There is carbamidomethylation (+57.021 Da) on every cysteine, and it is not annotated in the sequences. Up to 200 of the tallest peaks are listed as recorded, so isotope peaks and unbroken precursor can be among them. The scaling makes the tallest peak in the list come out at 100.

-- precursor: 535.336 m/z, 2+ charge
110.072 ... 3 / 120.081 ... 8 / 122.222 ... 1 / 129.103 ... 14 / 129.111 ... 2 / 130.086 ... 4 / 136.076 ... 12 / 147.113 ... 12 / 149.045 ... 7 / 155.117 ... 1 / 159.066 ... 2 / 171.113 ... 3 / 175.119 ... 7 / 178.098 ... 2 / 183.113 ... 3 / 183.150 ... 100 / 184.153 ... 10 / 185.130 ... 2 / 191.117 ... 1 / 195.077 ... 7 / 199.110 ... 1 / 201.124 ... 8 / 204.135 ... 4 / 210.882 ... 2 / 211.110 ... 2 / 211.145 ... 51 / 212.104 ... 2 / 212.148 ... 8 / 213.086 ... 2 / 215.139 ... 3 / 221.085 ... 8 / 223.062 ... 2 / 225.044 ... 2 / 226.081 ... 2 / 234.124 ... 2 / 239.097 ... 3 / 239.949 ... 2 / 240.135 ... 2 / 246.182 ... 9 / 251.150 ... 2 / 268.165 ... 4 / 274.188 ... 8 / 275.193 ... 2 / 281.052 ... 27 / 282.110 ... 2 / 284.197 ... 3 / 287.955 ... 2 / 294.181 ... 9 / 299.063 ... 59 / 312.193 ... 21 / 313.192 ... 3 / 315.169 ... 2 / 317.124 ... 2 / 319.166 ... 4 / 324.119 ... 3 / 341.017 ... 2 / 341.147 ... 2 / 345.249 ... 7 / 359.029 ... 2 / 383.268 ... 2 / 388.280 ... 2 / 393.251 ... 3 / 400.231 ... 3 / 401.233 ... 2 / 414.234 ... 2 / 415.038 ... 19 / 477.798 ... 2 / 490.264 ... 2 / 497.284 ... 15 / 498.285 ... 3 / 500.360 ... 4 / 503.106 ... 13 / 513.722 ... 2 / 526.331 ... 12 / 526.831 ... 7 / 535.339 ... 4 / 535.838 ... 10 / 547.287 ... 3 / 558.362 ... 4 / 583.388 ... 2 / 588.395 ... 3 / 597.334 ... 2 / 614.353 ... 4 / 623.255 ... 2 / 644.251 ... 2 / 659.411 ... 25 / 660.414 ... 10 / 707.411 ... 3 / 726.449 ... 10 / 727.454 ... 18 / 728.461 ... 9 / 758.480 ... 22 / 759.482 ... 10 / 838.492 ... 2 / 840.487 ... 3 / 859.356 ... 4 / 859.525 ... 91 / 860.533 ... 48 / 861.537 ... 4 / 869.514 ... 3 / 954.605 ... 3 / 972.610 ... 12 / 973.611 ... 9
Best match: PLTVTNVVVK 0.99
PTMs: none
Calculated mass: 1068.6543 Da
Source protein: Carboxypeptidase D (CPD, O75976)
Position in protein: 439-448
Species: Homo sapiens
Peaks accounted for: 129.103 (y(1)-18), 130.086 (y(1)-17), 147.113 (y(1)), 183.113 (internal-TV-18), 183.150 (a(2)), 184.153 (a(2) 13C), 201.124 (internal-TV), 211.145 (b(2)), 212.148 (b(2) 13C), 215.139 (internal-LT), 246.182 (y(2)), 284.197 (a(3)), 294.181 (b(3)-18), 312.193 (b(3)), 315.169 (internal-VTN), 345.249 (y(3)), 393.251 (b(4)-18), 414.234 (internal-VTNV), 526.331 (precursor-18^2), 526.831 (precursor-18^2 13C), 535.339 (precursor^2), 558.362 (y(5)), 659.411 (y(6)), 660.414 (y(6) 13C), 707.411 (b(7)-18), 758.480 (y(7)), 759.482 (y(7) 13C), 859.525 (y(8)), 860.533 (y(8) 13C), 861.537 (y(8) 13C2), 954.605 (y(9)-18), 972.610 (y(9)), 973.611 (y(9) 13C)

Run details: The sample comes from Homo sapiens. Acquired with HCD fragmentation.